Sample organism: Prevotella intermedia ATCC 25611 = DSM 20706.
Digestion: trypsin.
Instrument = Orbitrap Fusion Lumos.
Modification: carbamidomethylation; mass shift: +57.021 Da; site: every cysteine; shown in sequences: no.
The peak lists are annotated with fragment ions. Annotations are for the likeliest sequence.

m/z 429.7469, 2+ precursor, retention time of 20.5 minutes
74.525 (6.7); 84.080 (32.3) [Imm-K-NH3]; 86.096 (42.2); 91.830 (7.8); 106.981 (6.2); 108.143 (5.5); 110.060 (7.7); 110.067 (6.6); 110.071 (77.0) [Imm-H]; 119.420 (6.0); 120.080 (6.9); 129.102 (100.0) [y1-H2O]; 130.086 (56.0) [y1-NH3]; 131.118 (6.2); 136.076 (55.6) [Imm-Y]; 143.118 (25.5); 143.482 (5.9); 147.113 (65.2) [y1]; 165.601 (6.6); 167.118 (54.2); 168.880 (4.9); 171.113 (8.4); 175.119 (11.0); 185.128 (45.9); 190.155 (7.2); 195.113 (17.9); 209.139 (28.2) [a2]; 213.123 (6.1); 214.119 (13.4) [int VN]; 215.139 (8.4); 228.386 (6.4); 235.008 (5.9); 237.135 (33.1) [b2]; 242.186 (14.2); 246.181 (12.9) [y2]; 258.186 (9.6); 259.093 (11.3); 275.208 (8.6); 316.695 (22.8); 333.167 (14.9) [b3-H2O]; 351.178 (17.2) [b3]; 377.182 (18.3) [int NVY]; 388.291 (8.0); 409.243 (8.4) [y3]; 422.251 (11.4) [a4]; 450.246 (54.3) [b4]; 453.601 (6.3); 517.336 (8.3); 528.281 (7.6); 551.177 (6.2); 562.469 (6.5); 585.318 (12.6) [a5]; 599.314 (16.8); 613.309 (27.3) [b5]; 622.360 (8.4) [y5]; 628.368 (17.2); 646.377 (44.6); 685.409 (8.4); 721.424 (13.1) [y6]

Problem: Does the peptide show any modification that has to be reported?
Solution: No, none.

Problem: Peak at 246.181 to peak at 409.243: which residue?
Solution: Measured gap 163.062 versus residue mass 163.063: a match to tyrosine (Y).

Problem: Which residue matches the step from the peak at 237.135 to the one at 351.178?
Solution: Measured gap 114.043 versus residue mass 114.043: a match to asparagine (N).

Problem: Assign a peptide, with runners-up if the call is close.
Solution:
#1 HVNVYVK (almost certain, 99%)

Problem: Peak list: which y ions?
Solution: y1, y2, y3, y5 and y6.